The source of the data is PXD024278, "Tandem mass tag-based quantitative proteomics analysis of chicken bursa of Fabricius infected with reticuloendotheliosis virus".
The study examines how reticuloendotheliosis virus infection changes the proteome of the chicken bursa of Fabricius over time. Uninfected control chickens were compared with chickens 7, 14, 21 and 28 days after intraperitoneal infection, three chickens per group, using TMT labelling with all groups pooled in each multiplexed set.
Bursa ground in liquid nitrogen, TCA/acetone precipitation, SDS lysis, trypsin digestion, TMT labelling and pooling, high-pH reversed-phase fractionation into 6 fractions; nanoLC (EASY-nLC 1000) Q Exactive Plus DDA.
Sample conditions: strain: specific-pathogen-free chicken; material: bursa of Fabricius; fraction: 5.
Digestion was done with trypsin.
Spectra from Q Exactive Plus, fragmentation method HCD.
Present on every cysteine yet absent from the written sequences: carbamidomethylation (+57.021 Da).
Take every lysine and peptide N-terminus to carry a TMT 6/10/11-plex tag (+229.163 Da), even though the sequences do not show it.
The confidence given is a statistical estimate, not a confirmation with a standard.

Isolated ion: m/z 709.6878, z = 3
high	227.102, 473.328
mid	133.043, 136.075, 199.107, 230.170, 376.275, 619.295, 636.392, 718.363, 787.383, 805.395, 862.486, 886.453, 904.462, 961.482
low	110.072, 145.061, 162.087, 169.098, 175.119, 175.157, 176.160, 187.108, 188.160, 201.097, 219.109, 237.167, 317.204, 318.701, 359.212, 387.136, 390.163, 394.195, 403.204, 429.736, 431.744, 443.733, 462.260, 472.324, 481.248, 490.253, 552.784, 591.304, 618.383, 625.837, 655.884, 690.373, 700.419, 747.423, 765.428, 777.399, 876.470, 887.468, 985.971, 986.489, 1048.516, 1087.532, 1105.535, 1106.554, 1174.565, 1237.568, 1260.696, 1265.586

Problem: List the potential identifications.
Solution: EMEVSVGSGCPEYPK, almost certain, 99%

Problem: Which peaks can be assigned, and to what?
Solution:
ion	m/z
y2	473.328
int PE	227.102
y5	862.486
b5	805.395
whole tag	230.170
b3	619.295
b4	718.363
y3	636.392
y1	376.275
b5-18	787.383
int PE-28	199.107
Imm-C(cam)	133.043
b6	904.462
b7	961.482
b6-18	886.453
Imm-Y	136.075
y2^2	237.167
b9	1105.535
int PEY	390.163
y4	765.428
y5^2	431.744
int GS	145.061
b2	490.253
b1	359.212
b8	1048.516
a3	591.304
a4	690.373
y3^2	318.701
a6	876.470
b9-18	1087.532
int VS-18	169.098
y3-18	618.383
y4-18	747.423
int VS	187.108
a2	462.260
a5	777.399

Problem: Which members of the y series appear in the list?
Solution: y1, y2, y3, y4 and y5.

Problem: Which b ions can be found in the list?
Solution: b1, b2, b3, b4, b5, b6, b7, b8 and b9.

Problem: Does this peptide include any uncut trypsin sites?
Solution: No site was missed.